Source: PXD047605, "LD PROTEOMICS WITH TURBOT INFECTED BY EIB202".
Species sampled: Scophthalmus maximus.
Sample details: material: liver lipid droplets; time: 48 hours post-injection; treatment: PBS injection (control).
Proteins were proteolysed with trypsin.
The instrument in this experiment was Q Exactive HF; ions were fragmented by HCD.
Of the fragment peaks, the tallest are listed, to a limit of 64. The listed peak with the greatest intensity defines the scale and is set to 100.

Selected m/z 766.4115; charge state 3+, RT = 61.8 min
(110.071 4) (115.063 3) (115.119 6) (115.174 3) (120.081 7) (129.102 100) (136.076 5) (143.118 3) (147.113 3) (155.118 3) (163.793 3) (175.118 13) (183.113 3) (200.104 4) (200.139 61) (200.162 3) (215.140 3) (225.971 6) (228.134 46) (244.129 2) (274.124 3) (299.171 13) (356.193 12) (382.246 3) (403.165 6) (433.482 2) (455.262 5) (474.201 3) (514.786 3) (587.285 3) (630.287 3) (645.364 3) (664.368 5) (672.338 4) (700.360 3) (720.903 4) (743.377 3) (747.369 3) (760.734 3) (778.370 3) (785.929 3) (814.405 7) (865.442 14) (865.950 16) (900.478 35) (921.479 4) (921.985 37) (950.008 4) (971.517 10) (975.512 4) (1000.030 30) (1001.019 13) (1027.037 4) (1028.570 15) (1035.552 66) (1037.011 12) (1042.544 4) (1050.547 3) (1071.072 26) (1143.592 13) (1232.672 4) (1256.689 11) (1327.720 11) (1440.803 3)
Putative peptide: [+57.0215]-VAAGVLC[+57.0215]ELALDKPSAEIIDR (moderate)
Measured neutral mass: 2296.213 Da
Identified fragments: 129.10 -> a(1); 175.12 -> y(1); 200.10 -> internal-AAG; 200.14 -> a(2); 228.13 -> b(2); 244.13 -> internal-DK; 274.12 -> internal-LC[+57.0215]; 299.17 -> b(3); 356.19 -> b(4); 403.17 -> internal-LC[+57.0215]E; 455.26 -> b(5); 474.20 -> internal-C[+57.0215]ELA; 514.79 -> y(9) 2+; 645.36 -> y(5); 664.37 -> y(12) 2+; 720.90 -> y(13) 2+; 760.73 -> parent-NH3 3+; 865.44 -> y(15) 2+; 865.95 -> y(15) 2+ isotope; 900.48 -> y(8); 921.99 -> y(16) 2+; 971.52 -> y(17) 2+; 1000.03 -> y(18) 2+; 1027.04 -> y(19)-NH3 2+; 1028.57 -> y(9); 1035.55 -> y(19) 2+; 1071.07 -> y(20) 2+; 1143.59 -> y(10); 1256.69 -> y(11); 1327.72 -> y(12); 1440.80 -> y(13)